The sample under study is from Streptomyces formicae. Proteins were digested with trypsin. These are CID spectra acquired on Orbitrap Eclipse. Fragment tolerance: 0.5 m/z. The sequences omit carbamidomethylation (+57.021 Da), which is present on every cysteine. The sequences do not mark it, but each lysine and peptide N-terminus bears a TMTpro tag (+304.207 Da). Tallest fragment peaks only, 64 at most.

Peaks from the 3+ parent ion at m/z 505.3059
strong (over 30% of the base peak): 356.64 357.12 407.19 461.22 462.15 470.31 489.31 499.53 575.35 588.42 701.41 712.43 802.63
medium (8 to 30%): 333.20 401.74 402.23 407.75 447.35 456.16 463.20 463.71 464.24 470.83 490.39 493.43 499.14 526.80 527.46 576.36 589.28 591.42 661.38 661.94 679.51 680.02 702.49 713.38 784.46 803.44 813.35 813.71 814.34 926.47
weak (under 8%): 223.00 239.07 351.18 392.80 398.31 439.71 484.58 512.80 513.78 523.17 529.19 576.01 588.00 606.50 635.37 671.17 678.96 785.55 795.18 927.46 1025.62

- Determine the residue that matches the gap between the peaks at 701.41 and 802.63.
  The observed gap, 101.22, agrees with the residue mass of threonine (T), 101.05.

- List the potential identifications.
  AIVITHLESAR (confidence 99%)

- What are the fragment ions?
  y3	333.20
y6^2	356.64
b5-H2O^2	392.80
y7-H2O^2	398.31
b5^2	401.74
y7^2	407.19
a2 or b6-H2O^2	461.22
y4	462.15
y4 M+1	463.20
y8^2	463.71
b6^2	470.31
b2	489.31
b2 M+1	490.39
parent-H2O^3	499.53
b7^2	526.80
y5	575.35
b3	588.42
b3 M+1	589.28
b8^2	591.42
b10-H2O^2	661.38
b4	701.41
b4 M+1	702.49
y6	712.43
y6 M+1	713.38
b5-H2O	784.46
b5-H2O M+1	785.55
b5	802.63
b5 M+1	803.44
y7	813.35
y8	926.47
y8 M+1	927.46
y9	1025.62